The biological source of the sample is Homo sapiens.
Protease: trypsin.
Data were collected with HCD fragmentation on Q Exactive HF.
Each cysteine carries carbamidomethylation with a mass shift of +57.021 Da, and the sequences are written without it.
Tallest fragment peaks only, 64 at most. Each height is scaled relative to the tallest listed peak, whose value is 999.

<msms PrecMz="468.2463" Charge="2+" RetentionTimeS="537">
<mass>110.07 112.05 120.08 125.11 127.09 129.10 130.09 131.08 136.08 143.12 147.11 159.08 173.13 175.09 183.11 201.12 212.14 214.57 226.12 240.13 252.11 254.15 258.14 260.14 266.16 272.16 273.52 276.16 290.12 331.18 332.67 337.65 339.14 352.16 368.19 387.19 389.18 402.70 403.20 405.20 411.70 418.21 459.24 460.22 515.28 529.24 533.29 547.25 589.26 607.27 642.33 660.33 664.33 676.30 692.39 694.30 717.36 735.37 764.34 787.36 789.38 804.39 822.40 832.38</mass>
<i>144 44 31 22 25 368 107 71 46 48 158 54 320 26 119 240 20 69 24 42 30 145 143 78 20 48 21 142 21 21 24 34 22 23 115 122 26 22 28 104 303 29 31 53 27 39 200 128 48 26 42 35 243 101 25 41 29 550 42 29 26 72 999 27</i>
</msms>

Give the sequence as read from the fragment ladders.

The 2+ precursor at m/z 468.2463 corresponds to a neutral mass of 934.478 Da.

y fragments, read from the C-terminus, starting with one water and one proton (19.018):
y1 147.11: +128.09 = K
y2 276.16: +129.05 = E
y3 405.20: +129.04 = E
y4 533.29: +128.09 = K
y5 664.33: +131.04 = M
y6 735.37: +71.04 = A
y7 822.40: +87.03 = S
Spacing between the final y ion and MH+: 113.09 = L/I

b-ion series, N-terminus onward, starting at 1.007 (a proton):
b2 201.12: +200.11 = perhaps L/I + S, or T + V (order unknown)
b3 272.16: +71.04 = A
b4 403.20: +131.04 = M
b6 660.33: +257.13 = perhaps A + W, or E + K, or R + T (order unknown)
b7 789.38: +129.05 = E
(MH+ - H2O) less the final b ion: 128.09 = K

ISAMKEEK, calculated mass 934.479 Da, is the peptide that was matched. These steps cannot tell L from I.

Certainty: 99%
Fragment ions:
147.11  y1
276.16  y2
405.20  y3
533.29  y4
664.33  y5
332.67  y5^2
735.37  y6
368.19  y6^2
822.40  y7
411.70  y7^2
201.12  b2
272.16  b3
403.20  b4
660.33  b6
789.38  b7
129.10  y1-H2O
130.09  y1-NH3
258.14  y2-H2O
387.19  y3-H2O
515.28  y4-H2O
717.36  y6-H2O
804.39  y7-H2O
402.70  y7-H2O^2
183.11  b2-H2O
254.15  b3-H2O
642.33  b6-H2O
173.13  a2
459.24  p-H2O^2
131.08  int. SA-CO
159.08  int. SA
260.14  int. MK
290.12  int. SAM
389.18  int. MKE
418.21  int. SAMK
460.22  int. AMKE